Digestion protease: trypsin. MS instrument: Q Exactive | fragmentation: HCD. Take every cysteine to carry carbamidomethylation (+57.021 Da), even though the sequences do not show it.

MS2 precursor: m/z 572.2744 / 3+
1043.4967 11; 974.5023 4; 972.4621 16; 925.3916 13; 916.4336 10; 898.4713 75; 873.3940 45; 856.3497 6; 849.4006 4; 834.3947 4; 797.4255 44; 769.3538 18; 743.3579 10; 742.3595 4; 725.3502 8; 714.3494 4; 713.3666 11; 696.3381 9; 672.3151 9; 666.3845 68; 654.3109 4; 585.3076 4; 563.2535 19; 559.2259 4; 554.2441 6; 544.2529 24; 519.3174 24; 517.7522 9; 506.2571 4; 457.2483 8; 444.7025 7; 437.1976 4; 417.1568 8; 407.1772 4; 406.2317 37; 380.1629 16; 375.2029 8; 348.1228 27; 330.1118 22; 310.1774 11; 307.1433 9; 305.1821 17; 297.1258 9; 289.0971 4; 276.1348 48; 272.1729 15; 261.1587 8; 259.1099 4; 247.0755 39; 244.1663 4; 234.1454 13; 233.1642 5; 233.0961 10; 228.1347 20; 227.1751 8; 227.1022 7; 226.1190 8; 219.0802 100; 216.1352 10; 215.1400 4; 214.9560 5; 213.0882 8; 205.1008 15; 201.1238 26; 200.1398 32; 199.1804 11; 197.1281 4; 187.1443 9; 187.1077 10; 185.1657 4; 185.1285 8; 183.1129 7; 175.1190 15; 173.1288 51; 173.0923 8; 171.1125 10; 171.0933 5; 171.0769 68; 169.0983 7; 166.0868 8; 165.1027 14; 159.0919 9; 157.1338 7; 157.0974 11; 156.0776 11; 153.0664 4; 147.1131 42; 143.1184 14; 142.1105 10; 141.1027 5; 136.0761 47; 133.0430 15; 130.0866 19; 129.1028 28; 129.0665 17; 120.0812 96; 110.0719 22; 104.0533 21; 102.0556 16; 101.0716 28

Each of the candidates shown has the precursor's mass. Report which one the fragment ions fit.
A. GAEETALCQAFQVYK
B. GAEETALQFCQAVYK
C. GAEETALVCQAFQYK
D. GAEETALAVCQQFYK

Which one? D, GAEETALAVCQQFYK.

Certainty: 99%
Identified fragments: 101.07 a(2) | 102.06 immonium E | 120.08 immonium F | 129.07 b(2) | 129.10 y(1)-H2O | 130.09 y(1)-NH3 | 133.04 immonium C(cam) | 136.08 immonium Y | 147.11 y(1) | 310.18 y(2) | 417.16 internal CQQ | 437.20 y(6)^2+ | 457.25 y(3) | 559.23 b(6) | 585.31 y(4) | 654.31 b(7)-H2O | 672.32 b(7) | 696.34 y(5)-NH3 | 713.37 y(5) | 725.35 b(8)-H2O | 743.36 b(8) | 873.39 y(6) | 972.46 y(7) | 1043.50 y(8)
Probable second peptide in the scan: DMTMFITASK/2 at m/z 572.77, with 234.15 y(2) | 247.08 b(2) | 305.18 y(3) | 348.12 b(3) | 406.23 y(4) | 519.32 y(5) | 666.38 y(6) | 797.43 y(7) | 898.47 y(8)